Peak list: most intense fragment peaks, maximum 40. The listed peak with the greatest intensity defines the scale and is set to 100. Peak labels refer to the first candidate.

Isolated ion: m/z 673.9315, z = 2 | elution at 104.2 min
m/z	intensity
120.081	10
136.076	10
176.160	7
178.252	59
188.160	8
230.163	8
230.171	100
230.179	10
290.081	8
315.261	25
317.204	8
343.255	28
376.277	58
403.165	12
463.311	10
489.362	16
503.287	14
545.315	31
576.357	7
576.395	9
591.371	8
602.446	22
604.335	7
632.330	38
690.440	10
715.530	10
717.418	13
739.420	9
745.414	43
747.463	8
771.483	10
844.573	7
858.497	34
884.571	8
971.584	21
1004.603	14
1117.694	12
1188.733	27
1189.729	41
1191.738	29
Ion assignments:
| m/z | ion |
|---|---|
| 376.277 | y1 |
| 489.362 | y2 |
| 602.446 | y3 |
| 715.530 | y4 |
| 844.573 | y5 |
| 1004.603 | y6 |
| 343.255 | b1 |
| 503.287 | b2 |
| 632.330 | b3 |
| 745.414 | b4 |
| 858.497 | b5 |
| 971.584 | b6 |
| 315.261 | a1 |
| 604.335 | a3 |
| 717.418 | a4 |
| 290.081 | int(C(+57.02)E) |
| 403.165 | int(C(+57.02)EL) |
| 230.171 | cleaved tag |
Leading candidate: (+229.16)-LC(+57.02)ELLIK(+229.16)
Confidence: almost certain, 99%
Calculated monoisotopic mass: 1345.8409 Da
Mass error: +5.6 ppm
Explained intensity: 58%
From protein: ATP-dependent endonuclease of the OLD family-like protein (Dhaf_4449, B8FVQ2)
Order not shown by the fragments: none

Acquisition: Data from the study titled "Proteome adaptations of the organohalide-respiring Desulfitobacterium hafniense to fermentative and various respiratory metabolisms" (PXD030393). Sampled organism(s): Desulfitobacterium hafniense DCB-2. Sample details: strain: DCB-2; material: cells; extract: OFF-Gel peptide fraction; fraction: 06. Proteolysis was carried out with trypsin. MS instrument: Orbitrap Fusion Lumos | fragmentation: HCD.